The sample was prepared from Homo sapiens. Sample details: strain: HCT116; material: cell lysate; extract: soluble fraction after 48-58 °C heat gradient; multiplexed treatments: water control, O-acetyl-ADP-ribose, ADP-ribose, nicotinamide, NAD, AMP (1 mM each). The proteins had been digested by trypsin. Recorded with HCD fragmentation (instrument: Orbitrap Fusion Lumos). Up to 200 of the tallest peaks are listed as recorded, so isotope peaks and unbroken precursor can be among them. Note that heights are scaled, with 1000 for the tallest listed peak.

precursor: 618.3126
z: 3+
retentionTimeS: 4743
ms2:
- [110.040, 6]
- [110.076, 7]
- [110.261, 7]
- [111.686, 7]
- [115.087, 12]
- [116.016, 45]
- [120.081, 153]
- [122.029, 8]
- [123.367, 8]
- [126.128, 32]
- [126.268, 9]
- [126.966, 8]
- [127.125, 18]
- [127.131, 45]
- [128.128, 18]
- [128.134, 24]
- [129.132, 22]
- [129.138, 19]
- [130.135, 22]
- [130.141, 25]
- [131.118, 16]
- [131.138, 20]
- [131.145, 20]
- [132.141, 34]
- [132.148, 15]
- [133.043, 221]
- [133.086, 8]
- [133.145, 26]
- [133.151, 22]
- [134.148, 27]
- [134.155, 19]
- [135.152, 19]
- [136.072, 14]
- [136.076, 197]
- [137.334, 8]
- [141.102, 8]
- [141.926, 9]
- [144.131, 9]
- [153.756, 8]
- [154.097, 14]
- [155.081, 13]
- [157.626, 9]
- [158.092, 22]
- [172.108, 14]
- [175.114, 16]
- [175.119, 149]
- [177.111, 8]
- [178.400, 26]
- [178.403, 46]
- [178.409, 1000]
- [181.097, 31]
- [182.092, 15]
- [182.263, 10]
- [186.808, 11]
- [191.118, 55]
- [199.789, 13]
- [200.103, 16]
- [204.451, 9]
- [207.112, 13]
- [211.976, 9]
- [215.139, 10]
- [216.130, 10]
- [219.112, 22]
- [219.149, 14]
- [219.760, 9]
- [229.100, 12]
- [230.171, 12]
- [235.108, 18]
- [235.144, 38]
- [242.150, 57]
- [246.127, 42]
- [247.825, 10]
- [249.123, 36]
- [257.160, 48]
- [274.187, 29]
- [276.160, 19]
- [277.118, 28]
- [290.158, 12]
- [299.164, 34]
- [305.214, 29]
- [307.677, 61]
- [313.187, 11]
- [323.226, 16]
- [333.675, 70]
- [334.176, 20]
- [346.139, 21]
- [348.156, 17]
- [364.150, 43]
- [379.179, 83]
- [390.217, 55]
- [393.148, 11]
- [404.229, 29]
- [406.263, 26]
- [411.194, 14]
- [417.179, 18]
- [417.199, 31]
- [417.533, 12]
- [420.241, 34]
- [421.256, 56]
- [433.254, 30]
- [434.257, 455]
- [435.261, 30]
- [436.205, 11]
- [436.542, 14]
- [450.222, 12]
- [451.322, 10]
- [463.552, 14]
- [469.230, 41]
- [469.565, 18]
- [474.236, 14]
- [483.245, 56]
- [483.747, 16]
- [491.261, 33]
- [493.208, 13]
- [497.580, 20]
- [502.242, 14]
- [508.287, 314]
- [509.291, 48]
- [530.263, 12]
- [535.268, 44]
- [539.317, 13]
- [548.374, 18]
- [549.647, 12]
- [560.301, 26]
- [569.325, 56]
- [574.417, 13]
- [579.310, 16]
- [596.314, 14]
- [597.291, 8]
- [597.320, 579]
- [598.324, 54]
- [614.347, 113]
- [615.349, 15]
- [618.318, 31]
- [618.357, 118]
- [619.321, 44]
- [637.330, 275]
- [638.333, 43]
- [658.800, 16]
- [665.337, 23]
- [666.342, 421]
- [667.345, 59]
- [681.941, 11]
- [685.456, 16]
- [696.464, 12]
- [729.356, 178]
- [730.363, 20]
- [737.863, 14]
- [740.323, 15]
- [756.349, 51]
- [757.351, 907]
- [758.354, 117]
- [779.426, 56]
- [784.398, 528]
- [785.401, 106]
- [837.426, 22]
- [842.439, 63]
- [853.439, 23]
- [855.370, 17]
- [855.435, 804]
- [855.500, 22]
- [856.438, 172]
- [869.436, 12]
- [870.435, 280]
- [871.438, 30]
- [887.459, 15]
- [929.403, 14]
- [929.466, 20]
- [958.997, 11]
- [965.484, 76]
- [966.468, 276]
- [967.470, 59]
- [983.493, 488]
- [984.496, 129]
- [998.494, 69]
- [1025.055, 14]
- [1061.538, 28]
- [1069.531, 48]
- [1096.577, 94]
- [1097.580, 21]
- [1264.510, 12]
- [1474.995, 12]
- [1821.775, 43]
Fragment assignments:
mz,ion
175.119,y1
274.187,y2
421.256,y3
508.287,y4
637.330,y5
784.398,y6
855.435,y7
983.493,y8
1096.577,y9
434.257,b1
597.320,b2
757.351,b3
870.435,b4
998.494,b5
1069.531,b6
158.092,y1-17
257.160,y2-17
404.229,y3-17
491.261,y4-17
837.426,y7-18
965.484,y8-18
966.468,y8-17
483.245,y8-18^2
579.310,b2-18
406.263,a1
569.325,a2
729.356,a3
842.439,a4
172.108,int QA-28
191.118,int AF-28
200.103,int QA
207.112,int SF-28
219.112,int AF
235.108,int SF
242.150,int IQ
249.123,int FE-28
277.118,int FE
313.187,int IQA
334.176,int SFV
346.139,int FES-18
348.156,int AFE
364.150,int FES
120.081,immonium F
133.043,immonium C(cam)
136.076,immonium Y
305.214,intact tag
126.128,tag reporter
127.125,tag reporter
127.131,tag reporter
128.128,tag reporter
128.134,tag reporter
129.132,tag reporter
129.138,tag reporter
130.135,tag reporter
130.141,tag reporter
131.138,tag reporter
131.145,tag reporter
132.141,tag reporter
132.148,tag reporter
133.145,tag reporter
133.151,tag reporter
134.148,tag reporter
134.155,tag reporter
135.152,tag reporter
435.261,b1 iso1
483.747,y8-18^2 iso1
509.291,y4 iso1
598.324,b2 iso1
638.333,y5 iso1
730.363,a3 iso1
758.354,b3 iso1
785.401,y6 iso1
856.438,y7 iso1
871.438,b4 iso1
967.470,y8-17 iso1
984.496,y8 iso1
1097.580,y9 iso1
ID: [TMTpro]-EYC[Carbamidomethyl]IQAFESFVR (99%)
Formula: C78[13C]7H126N18[15N]2O24S; Error: +0.5 ppm; Matched intensity: 69%; Backbone bonds with an ion: 11 of 11; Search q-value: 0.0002; Measured neutral mass: 1851.916 Da